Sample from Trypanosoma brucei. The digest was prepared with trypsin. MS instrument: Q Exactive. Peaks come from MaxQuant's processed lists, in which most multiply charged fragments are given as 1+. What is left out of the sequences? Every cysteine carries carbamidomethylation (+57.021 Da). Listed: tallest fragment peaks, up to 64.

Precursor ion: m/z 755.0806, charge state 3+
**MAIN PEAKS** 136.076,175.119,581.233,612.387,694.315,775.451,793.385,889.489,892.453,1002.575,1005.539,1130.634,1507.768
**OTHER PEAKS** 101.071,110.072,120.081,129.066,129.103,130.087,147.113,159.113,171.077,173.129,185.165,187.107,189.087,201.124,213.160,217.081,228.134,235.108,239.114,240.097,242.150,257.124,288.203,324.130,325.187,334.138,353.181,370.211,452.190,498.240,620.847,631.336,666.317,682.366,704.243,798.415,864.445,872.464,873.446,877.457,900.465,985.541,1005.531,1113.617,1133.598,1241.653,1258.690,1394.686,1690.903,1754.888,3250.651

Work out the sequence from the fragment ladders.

For the precursor at m/z 755.0806 in charge state 3+, the neutral mass is 2262.220 Da.

y series, reading in from the C-terminus, initial value water plus a proton (19.018):
y1 175.119: +156.101 = R
y2 288.203: +113.084 = L/I
y? 612.387: +324.184 = residues left unassigned
y? 775.451: +163.064 = Y
y? 889.489: +114.038 = N
y? 1002.575: +113.086 = L/I
y? 1130.634: +128.059 = Q
y? 1258.690: +128.056 = Q
MH+ minus the last y ion: 1004.54 = residues left unassigned

Here is the b series, read from the N-terminus and starting from a proton (1.007):
b? 324.130: +323.123 = tentatively H + W, order unknown
b? 452.190: +128.060 = Q
b? 581.233: +129.043 = E
b? 694.315: +113.082 = L/I
b? 793.385: +99.070 = V
b? 892.453: +99.068 = V
b? 1005.539: +113.086 = L/I
b? 1133.598: +128.059 = Q

That gives {323.123}QELVVLQQLNY{324.184}LR; these steps do not settle the rest. Mass does not tell L from I, so L stands for either.

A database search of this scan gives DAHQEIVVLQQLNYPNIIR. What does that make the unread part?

DAH weighs 323.123, for the gap of 323.123.
PNI weighs 324.180, for the gap of 324.184.
Whole peptide: calculated 2262.212 Da, measured 2262.220.

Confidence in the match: 99%
Peaks accounted for: 101.071 immonium Q, 110.072 immonium H, 136.076 immonium Y, 175.119 y(1), 185.165 IV-CO internal, 213.160 IV internal, 228.134 LN internal, 242.150 LQ internal, 257.124 QQ internal, 288.203 y(2), 324.130 b(3), 325.187 PNI internal, 370.211 LQQ internal, 452.190 b(4), 581.233 b(5), 612.387 y(5), 631.336 b(11)^2+, 666.317 a(6), 694.315 b(6), 775.451 y(6), 793.385 b(7), 872.464 y(7)-NH3, 889.489 y(7), 892.453 b(8), 985.541 y(8)-NH3, 1002.575 y(8), 1005.539 b(9), 1113.617 y(9)-NH3, 1130.634 y(9), 1133.598 b(10), 1258.690 y(10)